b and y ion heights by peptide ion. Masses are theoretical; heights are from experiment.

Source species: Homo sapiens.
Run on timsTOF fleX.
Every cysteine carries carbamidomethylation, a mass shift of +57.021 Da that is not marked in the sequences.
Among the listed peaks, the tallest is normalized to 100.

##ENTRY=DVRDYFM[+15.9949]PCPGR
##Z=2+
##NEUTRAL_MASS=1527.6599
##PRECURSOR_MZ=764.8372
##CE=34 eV
m/z|I %|Ion
371.204|70.0|b3
486.231|61.2|b4
586.277|77.5|y5
796.362|100.0|b6
943.398|12.5|b7
1043.444|90.0|y8

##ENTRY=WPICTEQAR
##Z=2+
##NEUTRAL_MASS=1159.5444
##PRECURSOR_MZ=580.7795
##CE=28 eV
m/z|I %|Ion
503.257|95.8|y4
604.305|90.1|y5
764.336|100.0|y6
877.420|42.3|y7
974.472|78.9|y8

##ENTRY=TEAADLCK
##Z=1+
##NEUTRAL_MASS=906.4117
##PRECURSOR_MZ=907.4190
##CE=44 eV
m/z|I %|Ion
307.143|56.7|y2
420.228|100.0|y3
488.199|50.0|b5
535.254|85.5|y4
601.283|44.4|b6
606.292|71.1|y5
677.329|71.1|y6
761.313|84.4|b7

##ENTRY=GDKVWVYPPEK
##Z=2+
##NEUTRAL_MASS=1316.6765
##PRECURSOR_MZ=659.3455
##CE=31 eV
m/z|I %|Ion
301.151|43.8|b3
373.208|62.8|y3
400.219|50.4|b4
470.261|100.0|y4
586.298|46.3|b5
633.324|35.5|y5
685.367|26.4|b6
732.393|55.4|y6
848.430|40.5|b7
918.472|81.8|y7
945.483|81.0|b8
1017.540|52.9|y8
1171.578|43.8|b10

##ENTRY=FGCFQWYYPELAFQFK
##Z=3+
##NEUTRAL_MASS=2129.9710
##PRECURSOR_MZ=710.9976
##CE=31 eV
m/z|I %|Ion
422.240|35.3|y3
490.266|60.3|y8^2+
512.196|34.8|b4
569.308|50.0|y4
571.798|100.0|y9^2+
640.255|29.5|b5
640.345|29.9|y5
753.429|27.2|y6
826.334|53.6|b6
882.472|25.4|y7
979.525|78.1|y8
989.397|30.8|b7
1142.588|12.1|y9
1152.461|66.1|b8

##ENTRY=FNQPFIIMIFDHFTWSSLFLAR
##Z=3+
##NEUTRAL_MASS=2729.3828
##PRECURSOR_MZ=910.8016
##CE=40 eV
m/z|I %|Ion
262.119|45.9|b2
359.240|50.3|y3
390.177|60.4|b3
487.230|40.3|b4
490.272|30.8|y8^2+
506.309|54.1|y4
634.298|37.1|b5
706.425|51.6|y6
740.373|42.1|y12^2+
747.382|57.2|b6
793.457|35.2|y7
813.907|48.4|y13^2+
860.466|25.1|b7
935.969|33.3|y15^2+
979.536|52.2|y8
991.507|18.9|b8
992.511|52.2|y16^2+
1049.053|40.9|y17^2+
1080.584|50.9|y9
1104.591|35.2|b9
1122.587|56.0|y18^2+
1171.114|100.0|y19^2+
1186.582|35.2|b19^2+
1235.143|35.8|y20^2+
1292.164|47.8|y21^2+
1366.686|6.9|b11
1479.738|13.2|y12